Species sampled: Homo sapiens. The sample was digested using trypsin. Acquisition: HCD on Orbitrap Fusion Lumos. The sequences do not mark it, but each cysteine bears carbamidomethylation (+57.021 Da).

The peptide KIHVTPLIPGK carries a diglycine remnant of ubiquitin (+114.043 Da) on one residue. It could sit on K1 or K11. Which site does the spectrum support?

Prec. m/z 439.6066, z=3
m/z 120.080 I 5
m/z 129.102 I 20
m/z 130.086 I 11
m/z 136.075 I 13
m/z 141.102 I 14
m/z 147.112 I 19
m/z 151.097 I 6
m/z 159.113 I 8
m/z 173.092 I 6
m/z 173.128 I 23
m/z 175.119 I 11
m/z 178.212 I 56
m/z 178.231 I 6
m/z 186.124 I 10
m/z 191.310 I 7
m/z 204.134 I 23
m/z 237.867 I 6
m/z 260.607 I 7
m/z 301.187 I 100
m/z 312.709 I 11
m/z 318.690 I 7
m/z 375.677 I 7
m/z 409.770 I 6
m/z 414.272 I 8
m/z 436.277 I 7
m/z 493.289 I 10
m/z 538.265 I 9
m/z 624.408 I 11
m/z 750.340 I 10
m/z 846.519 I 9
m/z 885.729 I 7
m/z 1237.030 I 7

Localization to K1 is in line with y1 at 147.112, y2 at 204.134 and y3 at 301.187; localization to K11 is not. The modification is assigned to K1: K[+114.0429]IHVTPLIPGK.

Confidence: 0.99
Assigned peaks: 129.10 (y1-H2O); 130.09 (y1-NH3); 147.11 (y1); 151.10 (y3 2+); 186.12 (y2-H2O); 204.13 (y2); 301.19 (y3); 312.71 (y6 2+); 414.27 (y4); 493.29 (b3); 624.41 (y6)